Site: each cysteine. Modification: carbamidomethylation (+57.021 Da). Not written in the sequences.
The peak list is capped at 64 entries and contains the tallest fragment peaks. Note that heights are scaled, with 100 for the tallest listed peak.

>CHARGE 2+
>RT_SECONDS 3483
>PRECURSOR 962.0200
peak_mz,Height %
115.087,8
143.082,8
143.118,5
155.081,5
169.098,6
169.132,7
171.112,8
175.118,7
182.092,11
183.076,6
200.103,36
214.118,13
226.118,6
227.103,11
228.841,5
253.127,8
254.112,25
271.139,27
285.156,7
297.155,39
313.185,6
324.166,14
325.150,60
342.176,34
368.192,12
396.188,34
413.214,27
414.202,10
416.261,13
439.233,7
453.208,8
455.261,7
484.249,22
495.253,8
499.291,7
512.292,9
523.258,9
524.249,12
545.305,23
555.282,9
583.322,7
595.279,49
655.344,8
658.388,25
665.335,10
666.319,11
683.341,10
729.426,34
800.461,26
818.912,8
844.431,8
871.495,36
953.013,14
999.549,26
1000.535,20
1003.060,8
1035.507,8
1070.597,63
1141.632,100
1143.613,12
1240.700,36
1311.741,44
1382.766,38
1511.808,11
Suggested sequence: QAAAAQAAVAAQAAALEQLR
Match probability: 99%
PTMs: none
Backbone bonds with an ion: 17 of 19
Source protein: AT-rich interactive domain-containing protein 3A (ARID3A, Q99856)
Residues: 431-450
Observed mass: 1922.025 Da
Order not fixed by the main ion series: Q1-A2, Q18-L19
Ions assigned:
115.087  internal AA-CO
143.082  internal AA
143.118  internal AV-CO
171.112  internal AV
175.118  y1+
182.092  b2-H2O+
183.076  b2-NH3+
200.103  b2+
214.118  internal AAA
253.127  b3-H2O+
254.112  b3-NH3+
271.139  b3+
285.156  internal AAAA
313.185  internal AAVA
324.166  b4-H2O+
325.150  b4-NH3+
342.176  b4+
396.188  b5-NH3+
413.214  b5+
416.261  y3+
523.258  b6-H2O+
524.249  b6-NH3+
545.305  y4+
595.279  b7-NH3+
658.388  y5+
665.335  b8-H2O+
666.319  b8-NH3+
683.341  b8+
729.426  y6+
800.461  y7+
871.495  y8+
953.013  prec-H2O++
999.549  y9+
1070.597  y10+
1141.632  y11+
1240.700  y12+
1311.741  y13+
1382.766  y14+

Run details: This one is from Homo sapiens. Note that fragmentation was by HCD.